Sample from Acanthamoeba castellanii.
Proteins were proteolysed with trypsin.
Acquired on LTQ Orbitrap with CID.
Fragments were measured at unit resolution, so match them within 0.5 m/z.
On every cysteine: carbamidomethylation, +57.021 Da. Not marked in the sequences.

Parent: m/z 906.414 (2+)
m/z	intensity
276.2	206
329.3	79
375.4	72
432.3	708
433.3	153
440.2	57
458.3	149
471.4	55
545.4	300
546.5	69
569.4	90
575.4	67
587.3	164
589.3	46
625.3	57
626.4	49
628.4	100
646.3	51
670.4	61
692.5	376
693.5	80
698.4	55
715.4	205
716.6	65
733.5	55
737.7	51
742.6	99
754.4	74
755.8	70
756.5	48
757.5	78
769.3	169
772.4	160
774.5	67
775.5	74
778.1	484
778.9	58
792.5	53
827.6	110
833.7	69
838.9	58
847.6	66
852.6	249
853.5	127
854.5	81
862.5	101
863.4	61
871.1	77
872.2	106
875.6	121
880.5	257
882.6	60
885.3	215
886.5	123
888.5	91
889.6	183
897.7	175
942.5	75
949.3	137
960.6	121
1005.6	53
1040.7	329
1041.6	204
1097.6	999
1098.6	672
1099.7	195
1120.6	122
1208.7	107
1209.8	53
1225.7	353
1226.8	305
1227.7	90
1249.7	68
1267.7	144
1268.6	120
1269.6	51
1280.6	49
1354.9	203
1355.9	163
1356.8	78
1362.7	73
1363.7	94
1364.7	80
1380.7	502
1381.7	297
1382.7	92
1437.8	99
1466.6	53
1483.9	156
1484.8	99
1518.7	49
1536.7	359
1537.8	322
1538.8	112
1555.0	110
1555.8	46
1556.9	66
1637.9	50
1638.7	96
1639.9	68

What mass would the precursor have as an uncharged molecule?
Taking the proton mass 1.00728 off the m/z and then multiplying by 2 gives 1810.813 Da.

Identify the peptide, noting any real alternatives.
AWAEEQGMGCFLGVTR (0.99)

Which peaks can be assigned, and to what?
276.2 -> y2 | 375.4 -> y3 | 432.3 -> y4 | 545.4 -> y5 | 692.5 -> y6 | 852.6 -> y7 | 1040.7 -> y9 | 1097.6 -> y10 | 1225.7 -> y11 | 1354.9 -> y12 | 1483.9 -> y13 | 742.6 -> y13²⁺ | 778.1 -> y14²⁺ | 871.1 -> y15²⁺ | 329.3 -> b3 | 458.3 -> b4 | 587.3 -> b5 | 715.4 -> b6 | 772.4 -> b7 | 960.6 -> b9 | 1120.6 -> b10 | 1267.7 -> b11 | 1380.7 -> b12 | 1437.8 -> b13 | 1536.7 -> b14 | 1637.9 -> b15 | 1208.7 -> y11-NH3 | 1466.6 -> y13-NH3 | 440.2 -> b4-H2O | 569.4 -> b5-H2O | 698.4 -> b6-NH3 | 754.4 -> b7-H2O | 942.5 -> b9-H2O | 1362.7 -> b12-H2O | 1518.7 -> b14-H2O | 897.7 -> p-H2O²⁺ | 433.3 -> y4 iso1 | 546.5 -> y5 iso1 | 693.5 -> y6 iso1 | 716.6 -> b6 iso1 | 853.5 -> y7 iso1 | 1041.6 -> y9 iso1 | 1098.6 -> y10 iso1 | 1209.8 -> y11-NH3 iso1 | 1226.8 -> y11 iso1 | 1268.6 -> b11 iso1 | 1355.9 -> y12 iso1 | 1381.7 -> b12 iso1 | 1484.8 -> y13 iso1 | 1537.8 -> b14 iso1

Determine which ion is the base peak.
m/z 1097.6 represents y10, namely the last 10 residues (GMGCFLGVTR), charge 1+.